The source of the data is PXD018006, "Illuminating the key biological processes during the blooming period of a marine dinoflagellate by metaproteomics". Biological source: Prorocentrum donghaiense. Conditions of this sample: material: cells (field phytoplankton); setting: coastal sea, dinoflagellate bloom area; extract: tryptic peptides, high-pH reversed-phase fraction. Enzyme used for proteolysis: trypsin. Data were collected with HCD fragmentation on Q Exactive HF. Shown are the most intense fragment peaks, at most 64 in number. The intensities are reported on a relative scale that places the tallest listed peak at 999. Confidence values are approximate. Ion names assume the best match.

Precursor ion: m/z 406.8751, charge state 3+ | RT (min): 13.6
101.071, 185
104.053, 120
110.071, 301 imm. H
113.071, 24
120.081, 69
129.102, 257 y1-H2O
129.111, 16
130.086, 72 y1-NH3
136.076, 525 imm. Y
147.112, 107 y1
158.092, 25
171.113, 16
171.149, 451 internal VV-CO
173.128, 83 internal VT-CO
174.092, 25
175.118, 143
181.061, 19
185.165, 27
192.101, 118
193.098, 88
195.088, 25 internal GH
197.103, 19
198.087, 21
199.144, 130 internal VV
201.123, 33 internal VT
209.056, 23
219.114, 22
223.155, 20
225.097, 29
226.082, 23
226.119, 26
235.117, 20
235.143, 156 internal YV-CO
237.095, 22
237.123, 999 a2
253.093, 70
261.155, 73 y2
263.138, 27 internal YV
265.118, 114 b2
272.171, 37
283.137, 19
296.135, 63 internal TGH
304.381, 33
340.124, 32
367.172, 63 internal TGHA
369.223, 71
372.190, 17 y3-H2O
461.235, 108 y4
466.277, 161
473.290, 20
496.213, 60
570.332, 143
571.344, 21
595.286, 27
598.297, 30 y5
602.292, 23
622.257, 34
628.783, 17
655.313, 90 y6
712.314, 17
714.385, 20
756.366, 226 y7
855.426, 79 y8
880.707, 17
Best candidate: TYVVTGHAENK
Estimated confidence: 0.99
PTMs: none
Molecular formula: C53H83N15O18
Bonds covered: 8 of 10
Observed mass: 1217.603 Da
Residues whose order the peaks leave open: T1-Y2, A8-E9